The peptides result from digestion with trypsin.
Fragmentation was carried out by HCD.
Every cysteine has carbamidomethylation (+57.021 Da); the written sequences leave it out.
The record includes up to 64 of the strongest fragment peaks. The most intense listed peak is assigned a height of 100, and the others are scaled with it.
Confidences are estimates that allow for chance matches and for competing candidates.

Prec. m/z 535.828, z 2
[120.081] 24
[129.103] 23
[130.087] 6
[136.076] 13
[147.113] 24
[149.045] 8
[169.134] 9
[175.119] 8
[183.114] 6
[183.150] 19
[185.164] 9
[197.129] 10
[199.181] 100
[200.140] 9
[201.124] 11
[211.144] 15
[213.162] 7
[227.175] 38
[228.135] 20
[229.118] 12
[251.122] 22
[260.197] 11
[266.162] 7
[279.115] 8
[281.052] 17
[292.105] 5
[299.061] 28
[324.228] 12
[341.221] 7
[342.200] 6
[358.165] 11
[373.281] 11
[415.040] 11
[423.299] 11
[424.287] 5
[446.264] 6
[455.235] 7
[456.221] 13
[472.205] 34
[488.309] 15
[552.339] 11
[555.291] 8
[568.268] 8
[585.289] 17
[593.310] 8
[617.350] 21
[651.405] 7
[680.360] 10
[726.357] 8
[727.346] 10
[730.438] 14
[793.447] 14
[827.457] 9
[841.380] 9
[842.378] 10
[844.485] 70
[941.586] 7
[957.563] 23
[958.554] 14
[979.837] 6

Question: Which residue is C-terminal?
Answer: Lysine (K)

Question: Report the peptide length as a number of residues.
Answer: The peptide is 9 residues long.

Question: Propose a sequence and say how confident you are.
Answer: ILNIEDIIK [near certain]

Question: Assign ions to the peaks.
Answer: 129.103 y1-H2O | 130.087 y1-NH3 | 147.113 y1 | 199.181 a2 | 200.140 internal-LN-CO | 201.124 internal-DI-CO | 227.175 b2 | 228.135 internal-LN | 229.118 internal-DI | 260.197 y2 | 341.221 b3 | 373.281 y3 | 472.205 internal-NIED | 488.309 y4 | 617.350 y5 | 680.360 b6-H2O | 730.438 y6 | 793.447 b7-H2O | 827.457 y7-NH3 | 844.485 y7 | 957.563 y8

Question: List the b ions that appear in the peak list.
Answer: b2 and b3.

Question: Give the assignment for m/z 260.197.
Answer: The ion at m/z 260.197 is y2, corresponding to the last 2 residues (IK), charge 1+.

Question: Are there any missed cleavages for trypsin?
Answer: It has none.

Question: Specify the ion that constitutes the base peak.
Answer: The ion a2 gives the peak at m/z 199.181; it corresponds to the first 2 residues (IL), charge 1+, minus CO.